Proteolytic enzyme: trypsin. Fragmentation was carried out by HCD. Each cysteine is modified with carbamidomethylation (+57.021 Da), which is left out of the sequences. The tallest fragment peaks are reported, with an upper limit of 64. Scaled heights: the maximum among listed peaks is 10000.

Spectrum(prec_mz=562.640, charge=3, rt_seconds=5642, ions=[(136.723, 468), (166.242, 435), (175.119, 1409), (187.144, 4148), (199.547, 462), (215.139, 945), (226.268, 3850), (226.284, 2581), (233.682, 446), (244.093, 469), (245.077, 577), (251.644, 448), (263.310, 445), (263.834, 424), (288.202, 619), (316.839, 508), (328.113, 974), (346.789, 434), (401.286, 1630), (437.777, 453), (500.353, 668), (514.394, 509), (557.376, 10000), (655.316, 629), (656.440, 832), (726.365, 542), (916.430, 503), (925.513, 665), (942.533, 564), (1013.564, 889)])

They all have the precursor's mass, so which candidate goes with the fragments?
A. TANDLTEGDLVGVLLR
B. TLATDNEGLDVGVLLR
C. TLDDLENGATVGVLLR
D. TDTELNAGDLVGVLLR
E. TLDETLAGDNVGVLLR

It's E: TLDETLAGDNVGVLLR. Matched b and y ions per candidate: 6 for A, 7 for B, 7 for C, 6 for D and 10 for E.

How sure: 99%
Peak annotations: 175.119 is y1, 288.202 is y2, 401.286 is y3, 500.353 is y4, 557.376 is y5, 656.440 is y6, 942.533 is y9, 1013.564 is y10, 215.139 is b2, 916.430 is b9, 925.513 is y9-17, 726.365 is b7-18, 187.144 is a2, 244.093 is int(AGD), 245.077 is int(DE)